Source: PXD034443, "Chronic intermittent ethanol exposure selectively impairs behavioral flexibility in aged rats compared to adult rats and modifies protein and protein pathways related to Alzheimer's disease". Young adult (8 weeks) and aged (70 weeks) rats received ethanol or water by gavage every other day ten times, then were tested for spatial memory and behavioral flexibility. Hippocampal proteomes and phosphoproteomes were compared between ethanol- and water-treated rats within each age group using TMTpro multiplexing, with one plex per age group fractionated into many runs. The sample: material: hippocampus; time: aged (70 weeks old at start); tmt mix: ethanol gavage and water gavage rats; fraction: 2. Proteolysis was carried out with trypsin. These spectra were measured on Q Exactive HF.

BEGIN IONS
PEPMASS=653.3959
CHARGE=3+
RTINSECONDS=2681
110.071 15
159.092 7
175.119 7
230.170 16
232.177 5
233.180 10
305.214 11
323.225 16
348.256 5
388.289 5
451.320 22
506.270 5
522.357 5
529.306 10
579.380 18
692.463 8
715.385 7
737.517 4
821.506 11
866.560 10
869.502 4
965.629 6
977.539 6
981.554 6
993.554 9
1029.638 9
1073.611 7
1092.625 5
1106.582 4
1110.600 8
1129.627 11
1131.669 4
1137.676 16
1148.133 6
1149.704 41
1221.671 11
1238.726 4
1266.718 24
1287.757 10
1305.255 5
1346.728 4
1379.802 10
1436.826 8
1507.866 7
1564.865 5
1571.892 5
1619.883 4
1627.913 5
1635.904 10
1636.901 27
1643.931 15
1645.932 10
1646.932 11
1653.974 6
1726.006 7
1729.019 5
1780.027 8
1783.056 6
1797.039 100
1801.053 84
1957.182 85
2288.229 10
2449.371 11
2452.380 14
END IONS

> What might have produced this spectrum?
[TMTpro]-K[TMTpro]EVGDELGAK[TMTpro]
Conf.: near certain
Close rivals: none found

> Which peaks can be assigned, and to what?
451.320 [y1]; 522.357 [y2]; 579.380 [y3]; 692.463 [y4]; 821.506 [y5]; 993.554 [y7]; 1092.625 [y8]; 1221.671 [y9]; 737.517 [b1]; 866.560 [b2]; 965.629 [b3]; 1137.676 [b5]; 1266.718 [b6]; 1379.802 [b7]; 1436.826 [b8]; 1507.866 [b9]; 1238.726 [a6]; 305.214 [intact tag]